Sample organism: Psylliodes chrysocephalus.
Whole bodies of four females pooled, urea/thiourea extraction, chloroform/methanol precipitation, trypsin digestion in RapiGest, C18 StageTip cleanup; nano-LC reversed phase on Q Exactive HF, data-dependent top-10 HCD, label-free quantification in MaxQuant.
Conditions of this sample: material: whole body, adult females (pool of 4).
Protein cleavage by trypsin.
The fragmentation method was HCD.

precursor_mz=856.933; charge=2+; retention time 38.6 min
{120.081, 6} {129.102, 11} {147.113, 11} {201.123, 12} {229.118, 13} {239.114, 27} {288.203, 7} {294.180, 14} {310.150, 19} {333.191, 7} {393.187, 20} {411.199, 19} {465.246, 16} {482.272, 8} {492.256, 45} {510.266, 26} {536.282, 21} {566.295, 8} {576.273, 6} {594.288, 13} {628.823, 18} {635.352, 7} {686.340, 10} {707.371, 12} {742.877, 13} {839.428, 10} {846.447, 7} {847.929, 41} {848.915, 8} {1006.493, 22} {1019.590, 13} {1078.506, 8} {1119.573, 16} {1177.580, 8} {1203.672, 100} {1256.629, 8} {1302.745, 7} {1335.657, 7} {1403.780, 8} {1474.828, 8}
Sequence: EVLDHLNEQVAGNFK, 99%
Molecular formula: C75H117N21O25
Calculated monoisotopic mass: 1711.8529 Da
Share of listed intensity explained: 46%
Bond coverage: 10 of 14
Protein match: Uncharacterized protein (PSYICH_LOCUS5437, A0A9P0GCH6)
Residues: 278-292
Taxon: Psylliodes chrysocephalus
Observed mass: 1711.851 Da
Interpreted peaks: 147.11 y1; 294.18 y2; 465.25 y4; 536.28 y5; 635.35 y6; 1006.49 y9; 1119.57 y10; 1256.63 y11; 628.82 y11^2+; 686.34 y12^2+; 742.88 y13^2+; 229.12 b2; 594.29 b5; 707.37 b6; 1078.51 b9; 1177.58 b10; 129.10 y1-H2O; 576.27 b5-H2O; 201.12 a2; 566.30 a5; 847.93 precursor-H2O^2+; 120.08 F immonium